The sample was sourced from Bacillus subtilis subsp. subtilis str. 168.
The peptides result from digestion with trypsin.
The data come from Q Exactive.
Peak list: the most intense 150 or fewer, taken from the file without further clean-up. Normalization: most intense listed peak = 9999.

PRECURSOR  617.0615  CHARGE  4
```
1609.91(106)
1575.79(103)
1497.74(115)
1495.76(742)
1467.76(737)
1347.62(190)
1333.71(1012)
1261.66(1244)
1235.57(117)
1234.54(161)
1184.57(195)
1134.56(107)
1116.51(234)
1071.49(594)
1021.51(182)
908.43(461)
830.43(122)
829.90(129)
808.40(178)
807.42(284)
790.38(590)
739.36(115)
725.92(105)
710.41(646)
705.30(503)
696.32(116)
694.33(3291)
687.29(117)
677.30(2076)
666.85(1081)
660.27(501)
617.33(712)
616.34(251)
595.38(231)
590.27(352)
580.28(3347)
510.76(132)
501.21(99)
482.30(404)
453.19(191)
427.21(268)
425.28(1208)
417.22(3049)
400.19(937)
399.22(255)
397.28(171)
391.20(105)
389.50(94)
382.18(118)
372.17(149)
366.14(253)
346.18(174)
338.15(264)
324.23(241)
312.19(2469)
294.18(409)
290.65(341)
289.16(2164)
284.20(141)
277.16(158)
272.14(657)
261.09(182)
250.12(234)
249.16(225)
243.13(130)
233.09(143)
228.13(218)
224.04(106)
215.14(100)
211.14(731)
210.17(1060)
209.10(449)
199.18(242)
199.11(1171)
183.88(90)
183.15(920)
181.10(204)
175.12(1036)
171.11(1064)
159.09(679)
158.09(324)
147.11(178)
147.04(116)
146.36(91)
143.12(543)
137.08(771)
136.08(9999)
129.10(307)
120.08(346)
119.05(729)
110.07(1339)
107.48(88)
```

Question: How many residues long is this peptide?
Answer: Length: 20 residues.

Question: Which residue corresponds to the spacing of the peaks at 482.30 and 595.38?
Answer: The match is leucine or isoleucine (L/I): gap 113.08, residue mass 113.08.

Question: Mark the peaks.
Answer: 175.12 is y1, 289.16 is y2, 417.22 is y3, 580.28 is y4, 290.65 is y4++, 694.33 is y5, 199.11 is b2, 312.19 is b3, 425.28 is b4, 482.30 is b5, 595.38 is b6, 710.41 is b7, 1261.66 is b11, 666.85 is b12++, 1495.76 is b13, 158.09 is y1-NH3, 272.14 is y2-NH3, 400.19 is y3-NH3, 677.30 is y5-NH3, 790.38 is y6-NH3, 1116.51 is y8-NH3, 181.10 is b2-H2O, 294.18 is b3-H2O, 171.11 is a2, 284.20 is a3, 397.28 is a4, 1467.76 is a13, 183.15 is int(PI-CO), 209.10 is int(HA), 211.14 is int(PI), 228.13 is int(LN), 249.16 is int(YL-CO), 277.16 is int(YL), 324.23 is int(PIL), 338.15 is int(EHA), 372.17 is int(HAY), 391.20 is int(YLN), 453.19 is int(WEH), 501.21 is int(EHAY), 110.07 is immonium H, 136.08 is immonium Y, 159.09 is immonium W, 137.08 is immonium Y isotope

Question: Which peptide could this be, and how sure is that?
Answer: TPILGLDVWEHAYYLNYQNR
Estimated probability: 99%

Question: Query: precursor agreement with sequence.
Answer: The error is -0.3 ppm, given a calculated m/z of 617.0617.

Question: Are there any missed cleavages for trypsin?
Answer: No missed cleavages.